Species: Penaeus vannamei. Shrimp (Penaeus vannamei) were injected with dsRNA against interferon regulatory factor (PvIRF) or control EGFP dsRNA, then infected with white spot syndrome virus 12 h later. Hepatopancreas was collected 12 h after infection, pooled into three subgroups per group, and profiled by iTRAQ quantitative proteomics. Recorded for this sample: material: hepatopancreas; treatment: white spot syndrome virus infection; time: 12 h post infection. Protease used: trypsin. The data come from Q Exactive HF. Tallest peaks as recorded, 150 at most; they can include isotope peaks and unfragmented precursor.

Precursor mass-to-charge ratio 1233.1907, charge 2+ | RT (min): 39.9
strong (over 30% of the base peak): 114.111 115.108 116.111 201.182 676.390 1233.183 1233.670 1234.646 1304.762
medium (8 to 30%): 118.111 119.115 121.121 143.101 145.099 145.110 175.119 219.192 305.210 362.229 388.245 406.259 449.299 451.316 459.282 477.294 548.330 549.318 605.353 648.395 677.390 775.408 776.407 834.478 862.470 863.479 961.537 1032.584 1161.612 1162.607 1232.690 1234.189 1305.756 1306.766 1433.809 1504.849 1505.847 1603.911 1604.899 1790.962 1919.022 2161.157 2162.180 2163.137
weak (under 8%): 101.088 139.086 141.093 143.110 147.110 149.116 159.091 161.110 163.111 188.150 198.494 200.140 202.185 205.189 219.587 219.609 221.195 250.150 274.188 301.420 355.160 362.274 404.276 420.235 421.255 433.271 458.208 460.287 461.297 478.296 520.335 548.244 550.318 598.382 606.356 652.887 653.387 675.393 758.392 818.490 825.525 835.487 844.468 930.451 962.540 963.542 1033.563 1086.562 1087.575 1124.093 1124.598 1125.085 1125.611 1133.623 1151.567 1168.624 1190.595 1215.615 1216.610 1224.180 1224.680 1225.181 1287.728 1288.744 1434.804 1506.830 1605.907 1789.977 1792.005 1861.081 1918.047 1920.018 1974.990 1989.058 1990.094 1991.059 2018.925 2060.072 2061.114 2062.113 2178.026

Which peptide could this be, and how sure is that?
  (+304.21)-TAAGAWVAEPK(+304.21)PEQFVR, 0.99

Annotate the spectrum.
* 114.11 = reporter ion
* 115.11 = reporter ion
* 116.11 = reporter ion
* 118.11 = reporter ion
* 119.12 = reporter ion
* 121.12 = reporter ion
* 159.09 = immonium W
* 175.12 = y1
* 274.19 = y2
* 305.21 = intact tag
* 355.16 = int(PEQ)
* 406.26 = b1
* 421.26 = y3
* 449.30 = a2
* 459.28 = b2-H2O
* 460.29 = b2-H2O iso1
* 477.29 = b2
* 478.30 = b2 iso1
* 520.34 = a3
* 548.33 = b3
* 549.32 = y4
* 550.32 = y4 iso1
* 605.35 = b4
* 606.36 = b4 iso1
* 648.40 = a5
* 652.89 = y8^2
* 653.39 = y8^2 iso1
* 676.39 = b5
* 677.39 = b5 iso1
* 758.39 = y6-NH3
* 775.41 = y6
* 776.41 = y6 iso1
* 834.48 = a6
* 835.49 = a6 iso1
* 844.47 = b6-H2O
* 862.47 = b6
* 863.48 = b6 iso1
* 961.54 = b7
* 962.54 = b7 iso1
* 963.54 = b7 iso2
* 1032.58 = b8
* 1133.62 = a9
* 1161.61 = b9
* 1162.61 = b9 iso1
* 1224.18 = parent-H2O^2
* 1224.68 = parent-H2O^2 iso1
* 1225.18 = parent-H2O^2 iso2
* 1233.18 = parent^2
* 1287.73 = y8-NH3
* 1304.76 = y8
* 1305.76 = y8 iso1
* 1306.77 = y8 iso2
* 1433.81 = y9
* 1434.80 = y9 iso1
* 1504.85 = y10
* 1505.85 = y10 iso1
* 1603.91 = y11
* 1789.98 = y12
* 1918.05 = y14
* 1989.06 = y15

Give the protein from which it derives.
Putative hemocytin (C7M84_019118, A0A3R7P7D5), residues 1713 to 1729.

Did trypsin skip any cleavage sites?
None.

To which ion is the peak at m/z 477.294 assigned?
It is b2 at m/z 477.294: the first 2 residues (TA), charge 1+.